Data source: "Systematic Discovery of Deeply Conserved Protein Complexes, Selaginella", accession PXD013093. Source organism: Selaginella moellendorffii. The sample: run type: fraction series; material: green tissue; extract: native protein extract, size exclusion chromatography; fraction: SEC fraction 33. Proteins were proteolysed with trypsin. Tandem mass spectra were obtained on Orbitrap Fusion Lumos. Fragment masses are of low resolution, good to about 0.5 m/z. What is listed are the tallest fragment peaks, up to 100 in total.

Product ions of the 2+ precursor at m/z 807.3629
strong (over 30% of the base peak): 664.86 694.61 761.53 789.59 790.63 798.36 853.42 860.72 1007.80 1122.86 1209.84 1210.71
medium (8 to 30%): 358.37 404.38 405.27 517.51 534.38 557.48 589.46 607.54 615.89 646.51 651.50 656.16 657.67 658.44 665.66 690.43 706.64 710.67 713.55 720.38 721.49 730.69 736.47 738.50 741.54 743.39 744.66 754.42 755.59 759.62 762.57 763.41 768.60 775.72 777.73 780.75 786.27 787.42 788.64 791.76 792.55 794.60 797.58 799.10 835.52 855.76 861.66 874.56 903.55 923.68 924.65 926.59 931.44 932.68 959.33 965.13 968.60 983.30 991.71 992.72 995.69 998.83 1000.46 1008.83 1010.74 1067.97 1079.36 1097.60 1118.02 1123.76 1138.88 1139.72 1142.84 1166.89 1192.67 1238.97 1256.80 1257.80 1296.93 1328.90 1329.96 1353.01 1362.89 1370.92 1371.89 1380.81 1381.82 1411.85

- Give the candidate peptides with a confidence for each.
  SDDSSDFVDELGLSK (99%)

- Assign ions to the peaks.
  404.38 = y4, 517.51 = y5, 646.51 = y6, 761.53 = y7, 860.72 = y8, 1007.80 = y9, 1122.86 = y10, 1209.84 = y11, 1296.93 = y12, 1411.85 = y13, 706.64 = y13(2+), 607.54 = b6, 754.42 = b7, 853.42 = b8, 968.60 = b9, 1097.60 = b10, 1380.81 = b13, 589.46 = b6-18, 736.47 = b7-18, 835.52 = b8-18, 1192.67 = b11-18, 798.36 = p-18(2+), 762.57 = y7 isotope, 861.66 = y8 isotope, 1008.83 = y9 isotope, 1123.76 = y10 isotope, 1381.82 = b13 isotope

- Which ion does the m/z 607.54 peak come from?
  m/z 607.54 is assigned as b6, that is, the first 6 residues (SDDSSD), charge 1+.

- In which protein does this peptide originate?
  Amine oxidase domain-containing protein (SELMODRAFT_124096, D8ST97), residues 101 to 115 (not unique: other genes encoding it, 1).

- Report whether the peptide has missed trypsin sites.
  No.

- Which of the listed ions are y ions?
  y4, y5, y6, y7, y8, y9, y10, y11, y12 and y13.